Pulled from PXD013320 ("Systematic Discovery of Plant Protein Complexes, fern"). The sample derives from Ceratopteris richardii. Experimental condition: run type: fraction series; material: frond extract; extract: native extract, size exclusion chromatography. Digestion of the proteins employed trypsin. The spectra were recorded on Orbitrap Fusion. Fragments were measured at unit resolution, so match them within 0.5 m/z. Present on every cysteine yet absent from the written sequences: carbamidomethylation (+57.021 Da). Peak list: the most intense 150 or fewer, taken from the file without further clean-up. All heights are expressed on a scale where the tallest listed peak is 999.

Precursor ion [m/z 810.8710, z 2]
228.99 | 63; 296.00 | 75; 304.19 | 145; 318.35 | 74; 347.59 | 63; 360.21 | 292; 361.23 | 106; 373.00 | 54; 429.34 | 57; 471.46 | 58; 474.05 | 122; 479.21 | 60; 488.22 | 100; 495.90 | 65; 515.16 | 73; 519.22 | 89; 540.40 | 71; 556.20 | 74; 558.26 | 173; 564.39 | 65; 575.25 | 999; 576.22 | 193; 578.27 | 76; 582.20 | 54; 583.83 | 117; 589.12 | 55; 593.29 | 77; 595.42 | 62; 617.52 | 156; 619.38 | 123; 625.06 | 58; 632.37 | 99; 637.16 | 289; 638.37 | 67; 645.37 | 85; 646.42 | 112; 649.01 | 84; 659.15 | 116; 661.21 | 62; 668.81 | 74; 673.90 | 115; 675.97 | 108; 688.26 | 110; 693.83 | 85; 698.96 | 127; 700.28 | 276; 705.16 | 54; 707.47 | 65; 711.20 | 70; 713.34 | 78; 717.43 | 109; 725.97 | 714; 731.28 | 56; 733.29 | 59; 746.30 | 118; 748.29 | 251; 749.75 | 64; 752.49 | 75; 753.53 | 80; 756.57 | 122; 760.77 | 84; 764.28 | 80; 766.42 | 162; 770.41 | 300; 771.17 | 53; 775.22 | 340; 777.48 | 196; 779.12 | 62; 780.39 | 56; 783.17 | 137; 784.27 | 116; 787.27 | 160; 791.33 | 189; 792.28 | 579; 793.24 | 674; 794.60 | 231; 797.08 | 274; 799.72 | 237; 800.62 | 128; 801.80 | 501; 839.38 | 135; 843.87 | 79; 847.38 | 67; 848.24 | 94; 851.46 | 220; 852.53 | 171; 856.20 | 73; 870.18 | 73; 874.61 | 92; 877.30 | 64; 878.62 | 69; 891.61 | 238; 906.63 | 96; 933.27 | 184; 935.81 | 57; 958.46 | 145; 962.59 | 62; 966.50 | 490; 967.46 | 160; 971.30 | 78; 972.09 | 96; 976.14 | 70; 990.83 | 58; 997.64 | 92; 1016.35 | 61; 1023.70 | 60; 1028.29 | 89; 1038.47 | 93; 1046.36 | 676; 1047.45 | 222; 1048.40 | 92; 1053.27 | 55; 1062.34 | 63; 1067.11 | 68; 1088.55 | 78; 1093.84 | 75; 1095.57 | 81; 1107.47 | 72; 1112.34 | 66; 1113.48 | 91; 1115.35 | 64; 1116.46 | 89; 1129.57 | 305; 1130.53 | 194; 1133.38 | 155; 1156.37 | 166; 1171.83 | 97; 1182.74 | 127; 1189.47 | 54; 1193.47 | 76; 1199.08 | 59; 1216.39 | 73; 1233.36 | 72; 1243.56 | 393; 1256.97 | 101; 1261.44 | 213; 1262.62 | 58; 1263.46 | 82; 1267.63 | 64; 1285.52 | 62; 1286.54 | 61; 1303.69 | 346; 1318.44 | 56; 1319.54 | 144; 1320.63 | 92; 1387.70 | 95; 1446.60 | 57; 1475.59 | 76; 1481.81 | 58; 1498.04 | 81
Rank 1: AVM(+15.99)SSYDYISQGQR
Est. probability: 0.99
Other contenders: none close
PTMs: oxidation on M3
Precursor mass error: +1.5 ppm
Intensity explained: 38%
Backbone bonds with an ion: 12 of 13
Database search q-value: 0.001
Peptide ends: one end was not made by the enzyme
Order not shown by the fragments: none
Peak assignments:
318.35: b3
360.21: y3
488.22: y4
558.26: y5-17
575.25: y5
576.22: y5 M+1
637.16: b6-18
688.26: y6
725.97: y12^2
770.41: b7
775.22: y13^2
801.80: precursor-18^2
851.46: y7
933.27: b8
966.50: y8
967.46: y8 M+1
1046.36: b9
1047.45: b9 M+1
1129.57: y9
1130.53: y9 M+1
1133.38: b10
1243.56: b11-18
1261.44: b11
1262.62: b11 M+1
1285.52: y11-18
1303.69: y11
1318.44: b12
1446.60: b13